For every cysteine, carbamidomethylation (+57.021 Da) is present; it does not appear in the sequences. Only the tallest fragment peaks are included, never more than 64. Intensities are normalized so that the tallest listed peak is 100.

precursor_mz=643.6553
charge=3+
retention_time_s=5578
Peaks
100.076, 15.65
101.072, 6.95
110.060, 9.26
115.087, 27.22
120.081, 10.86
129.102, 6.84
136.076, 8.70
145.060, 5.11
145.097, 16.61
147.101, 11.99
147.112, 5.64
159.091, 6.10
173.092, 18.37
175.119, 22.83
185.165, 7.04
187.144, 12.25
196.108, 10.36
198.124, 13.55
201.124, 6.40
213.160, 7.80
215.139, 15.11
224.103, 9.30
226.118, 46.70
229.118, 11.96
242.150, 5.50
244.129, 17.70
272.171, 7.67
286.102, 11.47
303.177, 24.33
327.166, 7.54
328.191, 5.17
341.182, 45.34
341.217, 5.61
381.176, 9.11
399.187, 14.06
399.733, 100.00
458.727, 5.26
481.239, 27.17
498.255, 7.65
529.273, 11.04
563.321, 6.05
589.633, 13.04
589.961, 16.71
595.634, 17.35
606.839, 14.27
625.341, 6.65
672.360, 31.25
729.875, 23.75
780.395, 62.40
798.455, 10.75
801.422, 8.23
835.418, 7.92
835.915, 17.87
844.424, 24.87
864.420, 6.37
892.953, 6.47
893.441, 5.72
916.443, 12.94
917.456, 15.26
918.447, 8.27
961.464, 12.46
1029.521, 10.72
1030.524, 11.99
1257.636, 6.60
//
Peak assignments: 175.119: y1 +R, 303.177: y2 +Q, 529.273: y4 +PE, 798.455: y6 +LR, 399.733: y6²⁺, 563.321: y9²⁺ +LVD, 606.839: y10²⁺ +S, 672.360: y11²⁺ +M, 729.875: y12²⁺ +D, 780.395: y13²⁺ +T, 844.424: y14²⁺ +Q, 892.953: y15²⁺ +P, 595.634: y15³⁺, 145.060: b2 +GS, 835.418: y14-H2O²⁺, 835.915: y14-NH3²⁺, 224.103: b3-H2O, 327.166: internal PQT, 101.072: imm. Q
Best match: GSPQTDMSLVDLRPEQR
Assignment confidence: 99%
Mods: none; Bond coverage: 11 of 16; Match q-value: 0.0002

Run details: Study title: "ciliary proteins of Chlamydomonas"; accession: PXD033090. Taxonomy: Chlamydomonas reinhardtii. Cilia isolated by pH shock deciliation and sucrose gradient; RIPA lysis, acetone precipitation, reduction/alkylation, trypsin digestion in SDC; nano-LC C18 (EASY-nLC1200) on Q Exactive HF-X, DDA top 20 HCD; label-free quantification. Recorded for this sample: strain: 21gr (CC-1690, mt+); genotype: wild type; material: cilia. Peptides were produced with trypsin as the protease. Tandem mass spectra were obtained by HCD.